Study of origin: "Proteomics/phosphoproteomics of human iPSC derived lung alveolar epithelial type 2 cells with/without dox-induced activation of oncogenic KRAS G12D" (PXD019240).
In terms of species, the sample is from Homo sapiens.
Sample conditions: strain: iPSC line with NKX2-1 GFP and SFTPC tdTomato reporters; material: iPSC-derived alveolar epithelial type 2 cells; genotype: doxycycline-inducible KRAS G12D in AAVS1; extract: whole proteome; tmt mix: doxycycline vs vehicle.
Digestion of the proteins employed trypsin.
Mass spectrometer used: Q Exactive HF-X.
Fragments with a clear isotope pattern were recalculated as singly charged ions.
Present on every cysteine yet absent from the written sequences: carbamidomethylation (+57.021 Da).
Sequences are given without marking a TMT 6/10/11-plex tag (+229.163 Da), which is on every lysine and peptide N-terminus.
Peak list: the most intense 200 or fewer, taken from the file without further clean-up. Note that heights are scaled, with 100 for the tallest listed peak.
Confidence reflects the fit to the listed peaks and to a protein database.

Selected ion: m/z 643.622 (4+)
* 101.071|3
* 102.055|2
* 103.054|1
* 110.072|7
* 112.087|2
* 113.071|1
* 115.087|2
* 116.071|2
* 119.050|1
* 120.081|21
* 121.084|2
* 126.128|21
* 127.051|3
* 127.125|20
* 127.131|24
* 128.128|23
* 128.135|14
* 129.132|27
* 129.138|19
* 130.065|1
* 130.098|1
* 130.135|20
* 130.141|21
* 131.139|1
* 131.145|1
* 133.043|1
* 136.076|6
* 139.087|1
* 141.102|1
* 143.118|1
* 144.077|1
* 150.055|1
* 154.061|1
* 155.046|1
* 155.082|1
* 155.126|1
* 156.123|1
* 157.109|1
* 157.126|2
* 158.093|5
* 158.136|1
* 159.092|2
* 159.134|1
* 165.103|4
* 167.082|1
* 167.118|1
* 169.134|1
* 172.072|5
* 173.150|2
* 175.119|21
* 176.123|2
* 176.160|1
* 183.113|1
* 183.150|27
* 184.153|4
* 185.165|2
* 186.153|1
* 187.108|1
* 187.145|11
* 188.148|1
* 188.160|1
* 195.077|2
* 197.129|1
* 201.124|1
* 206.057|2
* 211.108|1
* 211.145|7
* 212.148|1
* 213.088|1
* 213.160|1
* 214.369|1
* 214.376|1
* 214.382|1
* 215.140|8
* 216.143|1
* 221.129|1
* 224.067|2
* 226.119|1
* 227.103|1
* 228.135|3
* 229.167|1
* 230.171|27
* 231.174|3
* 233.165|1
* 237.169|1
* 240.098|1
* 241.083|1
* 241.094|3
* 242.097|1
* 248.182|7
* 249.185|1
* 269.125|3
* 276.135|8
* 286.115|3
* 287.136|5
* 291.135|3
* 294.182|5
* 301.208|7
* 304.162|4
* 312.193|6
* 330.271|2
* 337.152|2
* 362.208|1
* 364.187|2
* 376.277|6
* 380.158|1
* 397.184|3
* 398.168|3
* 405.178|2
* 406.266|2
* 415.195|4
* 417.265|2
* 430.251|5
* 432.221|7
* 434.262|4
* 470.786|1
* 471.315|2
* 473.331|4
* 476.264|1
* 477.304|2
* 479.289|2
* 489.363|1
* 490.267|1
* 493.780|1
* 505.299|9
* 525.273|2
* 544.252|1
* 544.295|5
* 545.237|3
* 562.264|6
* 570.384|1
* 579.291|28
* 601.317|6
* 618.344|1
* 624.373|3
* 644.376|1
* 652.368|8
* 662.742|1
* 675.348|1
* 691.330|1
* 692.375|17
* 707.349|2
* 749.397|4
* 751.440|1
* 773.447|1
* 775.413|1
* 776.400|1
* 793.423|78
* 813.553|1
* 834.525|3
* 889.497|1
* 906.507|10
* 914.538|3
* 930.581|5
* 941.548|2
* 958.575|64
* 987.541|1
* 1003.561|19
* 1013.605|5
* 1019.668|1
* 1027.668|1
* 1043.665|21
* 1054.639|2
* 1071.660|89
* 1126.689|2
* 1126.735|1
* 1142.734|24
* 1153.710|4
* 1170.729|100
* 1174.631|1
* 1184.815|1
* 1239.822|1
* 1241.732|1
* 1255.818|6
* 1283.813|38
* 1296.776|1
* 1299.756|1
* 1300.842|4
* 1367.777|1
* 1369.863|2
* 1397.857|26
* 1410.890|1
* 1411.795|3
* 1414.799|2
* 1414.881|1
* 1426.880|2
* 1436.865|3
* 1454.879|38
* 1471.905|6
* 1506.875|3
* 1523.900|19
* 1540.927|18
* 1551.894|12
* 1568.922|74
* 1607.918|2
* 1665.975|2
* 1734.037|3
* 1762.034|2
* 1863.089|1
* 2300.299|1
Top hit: AENGKLVINGNPITIFQER [0.99]
Mods: only the fixed ones | Formula: C109[13C]8H193N29[15N]2O33 | Calculated mass: 2570.4586 Da | Explained intensity: 83% | Backbone bonds with an ion: 18 of 18 | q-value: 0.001 | Order not fixed by the main ion series: none
Ion assignments:
y1 175.119
y2 304.162
y3 432.221
y4 579.291
y5 692.375
y6 793.423
y7 906.507
y8 1003.561
y10 1174.631
b1 301.208
b2 430.251
b3 544.295
b4 601.317
b5 958.575
b6 1071.660
b7 1170.729
b8 1283.813
b9 1397.857
b10 1454.879
b11 1568.922
b12 1665.975
y1-18 157.109
y1-17 158.093
y2-17 287.136
y3-17 415.195
y4-17 562.264
y5-17 675.348
y6-18 775.413
y6-17 776.400
b5-17 941.548
b5-18(2+) 470.786
b6-17 1054.639
b7-17 1153.710
b10-18 1436.865
b11-17 1551.894
b13-17 1762.034
b14-17 1863.089
a5 930.581
a6 1043.665
a7 1142.734
a8 1255.818
a9 1369.863
a10 1426.880
a11 1540.927
internal NG-28 144.077
internal NG 172.072
internal PI-28 183.150
internal LV-28 185.165
internal IT-28 187.145
internal IT-18 197.129
internal PI 211.145
internal LV 213.160
internal IT 215.140
internal IN 228.135
internal GNP 269.125
internal FQ 276.135
internal NGN 286.115
internal PIT-18 294.182
internal PIT 312.193
internal TIF 362.208
internal FQE 405.178
internal TIFQ 490.267
immonium Q 101.071
immonium E 102.055
immonium R-17 112.087
immonium F 120.081
cleaved tag 230.171
reporter ion 126.128
reporter ion 127.125
reporter ion 127.131
reporter ion 128.128
reporter ion 128.135
reporter ion 129.132
reporter ion 129.138
reporter ion 130.135
reporter ion 130.141
reporter ion 131.139
reporter ion 131.145
immonium F+i 121.084
y1+i 176.123
internal PI-28+i 184.153
internal IT-28+i 188.148
internal PI+i 212.148
internal IT+i 216.143
cleaved tag+i 231.174